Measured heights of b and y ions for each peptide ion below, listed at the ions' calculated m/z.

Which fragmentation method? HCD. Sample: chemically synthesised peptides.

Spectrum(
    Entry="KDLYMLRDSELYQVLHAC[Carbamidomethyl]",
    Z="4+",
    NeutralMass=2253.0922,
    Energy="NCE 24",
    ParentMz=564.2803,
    msms=[(179.048,30,"y1"),(250.086,20,"y2"),(300.152,40,"y5^2+"),(364.181,50,"y6^2+"),(387.145,80,"y3"),(445.713,50,"y7^2+"),(500.229,230,"y4"),(509.922,20,"b12^3+"),(552.608,20,"b13^3+"),(599.297,300,"y5"),(626.306,320,"b10^2+"),(669.012,20,"b16^3+"),(682.848,999,"b11^2+"),(692.691,10,"b17^3+"),(709.340,20,"y17^3+"),(727.356,210,"y6"),(764.379,250,"b12^2+"),(828.409,130,"b13^2+"),(877.943,10,"b14^2+"),(890.419,30,"y7")]
)

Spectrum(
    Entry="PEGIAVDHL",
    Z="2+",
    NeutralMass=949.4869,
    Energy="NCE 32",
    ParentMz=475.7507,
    msms=[(227.103,670,"b2"),(269.161,841,"y2"),(284.124,597,"b3"),(384.188,597,"y3"),(397.208,219,"b4"),(410.203,110,"b8^2+"),(468.245,146,"b5"),(483.256,244,"y4"),(554.293,768,"y5"),(667.377,134,"y6"),(682.341,341,"b7"),(724.399,999,"y7"),(853.441,609,"y8")]
)

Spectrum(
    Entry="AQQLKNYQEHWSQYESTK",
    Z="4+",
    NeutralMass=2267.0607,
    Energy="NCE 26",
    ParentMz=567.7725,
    msms=[(147.113,50,"y1"),(200.103,416,"b2"),(248.160,33,"y2"),(314.153,17,"y5^2+"),(328.162,83,"b3"),(335.193,117,"y3"),(441.246,33,"b4"),(464.235,117,"y4"),(514.738,33,"y8^2+"),(529.235,33,"y12^3+"),(583.267,50,"y9^2+"),(609.948,100,"y14^3+"),(620.807,67,"b10^2+"),(627.298,183,"y5"),(647.643,300,"y15^3+"),(647.789,83,"y10^2+"),(683.383,50,"b6"),(690.329,999,"y16^3+"),(711.818,83,"y11^2+"),(713.847,33,"b11^2+"),(733.015,117,"y17^3+"),(755.357,50,"y6"),(757.363,67,"b12^2+"),(793.350,83,"y12^2+"),(821.392,117,"b13^2+"),(842.389,133,"y7"),(850.371,150,"y13^2+"),(902.924,33,"b14^2+"),(914.418,50,"y14^2+"),(1028.468,67,"y8")]
)

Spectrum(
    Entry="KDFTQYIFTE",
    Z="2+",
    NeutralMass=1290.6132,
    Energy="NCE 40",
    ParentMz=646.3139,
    msms=[(148.060,909,"y1"),(244.129,190,"b2"),(249.108,999,"y2"),(310.656,10,"b5^2+"),(391.198,160,"b3"),(396.177,50,"y3"),(492.245,50,"b4"),(620.304,160,"b5"),(783.367,210,"b6"),(896.451,100,"b7"),(1043.520,10,"b8")]
)

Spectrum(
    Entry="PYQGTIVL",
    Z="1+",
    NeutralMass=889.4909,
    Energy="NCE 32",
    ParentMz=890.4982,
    msms=[(231.170,40,"y2"),(261.123,460,"b2"),(389.182,999,"b3"),(446.203,290,"b4"),(547.251,539,"b5"),(630.382,40,"y6"),(660.335,290,"b6"),(759.404,150,"b7"),(793.445,20,"y7")]
)

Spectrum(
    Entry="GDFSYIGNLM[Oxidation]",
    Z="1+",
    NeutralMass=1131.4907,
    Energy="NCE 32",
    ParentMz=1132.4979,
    msms=[(166.053,619,"y1"),(279.137,999,"y2"),(320.124,100,"b3"),(393.180,120,"y3"),(407.156,220,"b4"),(450.202,260,"y4"),(563.286,310,"y5"),(570.219,270,"b5"),(683.304,200,"b6"),(854.368,90,"b8"),(967.452,120,"b9")]
)

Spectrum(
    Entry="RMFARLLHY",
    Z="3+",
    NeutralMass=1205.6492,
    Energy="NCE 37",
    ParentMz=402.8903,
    msms=[(182.081,260,"y1"),(288.149,70,"b2"),(319.140,110,"y2"),(331.681,999,"b5^2+"),(388.223,300,"b6^2+"),(435.217,70,"b3"),(444.765,190,"b7^2+"),(506.254,140,"b4"),(513.295,40,"b8^2+"),(775.440,30,"b6"),(888.524,70,"b7")]
)

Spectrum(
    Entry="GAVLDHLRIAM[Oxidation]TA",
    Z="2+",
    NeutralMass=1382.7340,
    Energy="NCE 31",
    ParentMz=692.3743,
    msms=[(129.066,60,"b2"),(191.103,190,"y2"),(228.134,999,"b3"),(338.138,130,"y3"),(341.218,110,"b4"),(409.175,90,"y4"),(431.748,240,"b8^2+"),(464.755,300,"y8^2+"),(488.290,140,"b9^2+"),(522.259,220,"y5"),(523.809,360,"b10^2+"),(578.811,310,"y10^2+"),(593.304,200,"b6"),(597.327,749,"b11^2+"),(628.345,190,"y11^2+"),(647.850,250,"b12^2+"),(663.864,70,"y12^2+"),(678.360,380,"y6"),(706.388,190,"b7"),(791.444,310,"y7"),(862.489,140,"b8"),(928.503,390,"y8"),(975.573,130,"b9"),(1043.530,509,"y9"),(1046.611,140,"b10"),(1156.614,310,"y10"),(1193.646,60,"b11")]
)

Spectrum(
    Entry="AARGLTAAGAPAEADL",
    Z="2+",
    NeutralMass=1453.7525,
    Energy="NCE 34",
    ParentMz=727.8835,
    msms=[(132.102,120,"y1"),(247.129,220,"y2"),(299.183,60,"b3"),(318.166,30,"y3"),(356.204,10,"b4"),(356.709,20,"b8^2+"),(385.219,100,"b9^2+"),(420.738,90,"b10^2+"),(447.209,30,"y4"),(469.264,80,"b11^2+"),(504.783,20,"b12^2+"),(570.336,40,"b6"),(615.298,240,"y6"),(641.373,90,"b7"),(712.410,120,"b8"),(769.432,240,"b9"),(840.469,999,"b10"),(1008.559,80,"b12"),(1137.601,120,"b13"),(1208.638,30,"b14"),(1323.665,40,"b15")]
)

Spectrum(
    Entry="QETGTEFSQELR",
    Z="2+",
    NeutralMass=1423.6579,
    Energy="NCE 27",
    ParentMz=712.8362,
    msms=[(175.119,180,"y1"),(258.108,490,"b2"),(288.203,300,"y2"),(359.156,140,"b3"),(416.178,30,"b4"),(417.246,200,"y3"),(505.251,30,"y8^2+"),(517.225,30,"b5"),(533.762,20,"y9^2+"),(545.304,210,"y4"),(584.286,150,"y10^2+"),(632.336,809,"y5"),(646.268,20,"b6"),(648.807,170,"y11^2+"),(779.405,999,"y6"),(793.336,20,"b7"),(908.447,559,"y7"),(1009.495,210,"y8"),(1066.516,460,"y9"),(1167.564,769,"y10"),(1296.607,210,"y11")]
)

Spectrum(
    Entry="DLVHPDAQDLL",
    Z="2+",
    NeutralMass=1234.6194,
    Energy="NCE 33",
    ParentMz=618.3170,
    msms=[(132.102,370,"y1"),(229.118,250,"b2"),(245.186,190,"y2"),(328.187,30,"b3"),(374.685,20,"b7^2+"),(438.714,70,"b8^2+"),(465.246,430,"b4"),(496.228,100,"b9^2+"),(562.298,80,"b5"),(677.325,80,"b6"),(748.362,170,"b7"),(876.421,160,"b8"),(991.448,999,"b9"),(1104.532,120,"b10")]
)